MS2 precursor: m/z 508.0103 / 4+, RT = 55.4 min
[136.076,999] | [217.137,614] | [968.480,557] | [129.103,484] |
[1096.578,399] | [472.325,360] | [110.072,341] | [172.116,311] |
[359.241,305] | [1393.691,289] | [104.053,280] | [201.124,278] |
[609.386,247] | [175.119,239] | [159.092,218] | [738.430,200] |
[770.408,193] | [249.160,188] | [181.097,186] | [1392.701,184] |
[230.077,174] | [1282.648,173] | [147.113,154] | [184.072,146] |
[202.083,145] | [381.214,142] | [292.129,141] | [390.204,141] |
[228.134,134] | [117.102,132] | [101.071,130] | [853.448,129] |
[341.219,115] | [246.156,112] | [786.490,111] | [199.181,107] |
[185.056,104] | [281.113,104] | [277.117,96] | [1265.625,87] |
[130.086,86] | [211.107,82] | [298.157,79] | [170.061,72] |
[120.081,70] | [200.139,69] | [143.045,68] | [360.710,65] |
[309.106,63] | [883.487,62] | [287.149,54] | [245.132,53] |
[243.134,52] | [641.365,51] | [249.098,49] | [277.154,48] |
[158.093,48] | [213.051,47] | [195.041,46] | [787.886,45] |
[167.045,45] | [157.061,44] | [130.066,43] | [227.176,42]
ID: NDILYQWKDDEHLLAR [confident]
PTMs: none | Formula: C91H137N25O28 | Monoisotopic mass: 2028.0065 Da | Explained intensity: 55% | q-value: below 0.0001 | From protein: Ribonucleoside-diphosphate reductase subunit beta (nrdB, A0A0B7GXB1)
Peak annotations:
136.076 → imm Y
968.480 → y8
1096.578 → y9
472.325 → y4
110.072 → imm H
359.241 → y3
1393.691 → y11-NH3
609.386 → y5
175.119 → y1
159.092 → imm W
738.430 → y6
249.160 → int(LY-CO)
1392.701 → y11-H2O
230.077 → b2
1282.648 → y10
202.083 → a2
292.129 → int(YQ)
101.071 → imm Q
853.448 → y7
246.156 → y2
199.181 → int(IL-CO)
1265.625 → y10-NH3
360.710 → y6-H2O 2+
277.154 → int(LY)
158.093 → y1-NH3
213.051 → b2-NH3
227.176 → int(IL)

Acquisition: Proteolytic enzyme: trypsin. Instrument used: Q Exactive.